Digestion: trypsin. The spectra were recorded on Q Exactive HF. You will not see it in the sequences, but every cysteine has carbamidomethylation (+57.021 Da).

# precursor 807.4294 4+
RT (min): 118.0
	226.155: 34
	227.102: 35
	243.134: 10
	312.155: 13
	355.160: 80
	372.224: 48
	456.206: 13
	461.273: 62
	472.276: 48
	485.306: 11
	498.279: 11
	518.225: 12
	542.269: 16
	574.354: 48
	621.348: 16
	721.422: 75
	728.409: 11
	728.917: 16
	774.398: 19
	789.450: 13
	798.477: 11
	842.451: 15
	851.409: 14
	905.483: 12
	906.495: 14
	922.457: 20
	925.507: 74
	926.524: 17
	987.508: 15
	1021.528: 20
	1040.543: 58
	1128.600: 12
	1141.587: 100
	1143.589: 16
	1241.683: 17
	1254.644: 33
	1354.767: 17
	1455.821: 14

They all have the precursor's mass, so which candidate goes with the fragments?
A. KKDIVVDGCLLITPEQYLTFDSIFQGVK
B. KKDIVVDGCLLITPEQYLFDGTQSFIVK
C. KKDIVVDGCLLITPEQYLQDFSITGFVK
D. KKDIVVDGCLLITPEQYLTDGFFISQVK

Answer: D
For the b and y ions, the match counts are 12 for A, 12 for B, 11 for C and 16 for D.

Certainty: 99%
Peaks accounted for: 227.10 int(PE), 355.16 int(PEQ), 372.22 b(3), 456.21 int(TPEQ), 461.27 y(4), 485.31 b(4), 518.23 int(PEQY), 574.35 y(5), 621.35 b(11)^2, 721.42 y(6), 728.41 b(13)^2, 728.92 b(13)^2 isotope, 798.48 b(7), 905.48 b(16)^2, 925.51 y(8), 1040.54 y(9), 1128.60 b(10), 1141.59 y(10), 1241.68 b(11), 1354.77 b(12), 1455.82 b(13)